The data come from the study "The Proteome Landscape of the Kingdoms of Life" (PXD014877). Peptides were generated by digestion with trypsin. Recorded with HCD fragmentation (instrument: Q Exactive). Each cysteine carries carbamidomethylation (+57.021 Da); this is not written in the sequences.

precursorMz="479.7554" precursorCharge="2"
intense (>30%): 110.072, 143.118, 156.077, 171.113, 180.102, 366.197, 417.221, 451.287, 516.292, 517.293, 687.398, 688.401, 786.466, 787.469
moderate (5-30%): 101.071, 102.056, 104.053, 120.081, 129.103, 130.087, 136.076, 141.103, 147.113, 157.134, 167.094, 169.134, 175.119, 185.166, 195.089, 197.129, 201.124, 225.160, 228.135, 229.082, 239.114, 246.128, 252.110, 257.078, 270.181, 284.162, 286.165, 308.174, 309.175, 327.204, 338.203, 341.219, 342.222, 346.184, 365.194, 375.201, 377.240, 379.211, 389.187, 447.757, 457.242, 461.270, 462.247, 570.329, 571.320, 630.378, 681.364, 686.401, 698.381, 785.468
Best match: LM[Oxidation]QITSLH, 0.60
Annotated peaks: 156.077: y1, 457.242: y4, 570.329: y5, 698.381: y6, 389.187: b3, 681.364: y6-NH3, 197.129: b2-CH4SO, 447.757: precursor-CH4SO++, 101.071: imm(Q), 104.053: imm(M), 110.072: imm(H)